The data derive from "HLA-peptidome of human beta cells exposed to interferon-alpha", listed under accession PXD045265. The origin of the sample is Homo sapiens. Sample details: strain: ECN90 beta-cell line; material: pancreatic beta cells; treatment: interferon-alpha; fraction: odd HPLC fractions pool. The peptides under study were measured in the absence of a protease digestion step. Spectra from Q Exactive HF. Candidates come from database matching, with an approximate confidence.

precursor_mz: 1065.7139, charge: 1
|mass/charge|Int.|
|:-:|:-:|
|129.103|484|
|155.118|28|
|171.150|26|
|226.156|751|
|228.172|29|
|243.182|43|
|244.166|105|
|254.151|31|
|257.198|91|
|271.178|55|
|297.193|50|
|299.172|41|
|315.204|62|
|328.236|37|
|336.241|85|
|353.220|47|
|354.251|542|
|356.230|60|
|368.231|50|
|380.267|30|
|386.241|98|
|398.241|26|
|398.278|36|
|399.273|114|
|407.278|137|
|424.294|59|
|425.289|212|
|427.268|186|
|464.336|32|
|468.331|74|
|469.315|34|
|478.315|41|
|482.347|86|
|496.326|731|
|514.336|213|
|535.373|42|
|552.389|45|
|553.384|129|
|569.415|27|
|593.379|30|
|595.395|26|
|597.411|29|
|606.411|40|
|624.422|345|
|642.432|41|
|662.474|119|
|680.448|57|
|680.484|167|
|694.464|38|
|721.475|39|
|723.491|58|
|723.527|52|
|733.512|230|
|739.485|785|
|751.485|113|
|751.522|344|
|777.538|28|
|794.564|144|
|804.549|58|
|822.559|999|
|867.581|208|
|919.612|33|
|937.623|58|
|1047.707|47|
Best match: VVKPKKAAPK (99%)
Molecular formula: C50H92N14O11
Calculated monoisotopic mass: 1064.7070 Da
Mass error: -0.4 ppm
Intensity explained: 78%
Protein match: Histone H1.2 (H1-2, P16403)
Protein positions: 202-211
Species: Homo sapiens
Peak identities: y1-18 at 129.103 | a2 at 171.150 | y2-18 at 226.156 | internal VK at 228.172 | y2 at 244.166 | internal KK at 257.198 | internal KAA at 271.178 | y3-18 at 297.193 | y3 at 315.204 | internal KKA at 328.236 | internal KPK at 354.251 | y4-18 at 368.231 | y4 at 386.241 | internal KKAA at 399.273 | b4 at 424.294 | internal PKKA at 425.289 | internal KPKK at 482.347 | internal PKKAA at 496.326 | y5 at 514.336 | b5 at 552.389 | internal PKKAAP at 593.379 | y6 at 642.432 | b6-18 at 662.474 | b6 at 680.484 | a7 at 723.527 | b7-18 at 733.512 | y7 at 739.485 | b7 at 751.522 | a8 at 794.564 | b8-18 at 804.549 | b8 at 822.559 | y8 at 867.581 | b9 at 919.612 | precursor-18 at 1047.707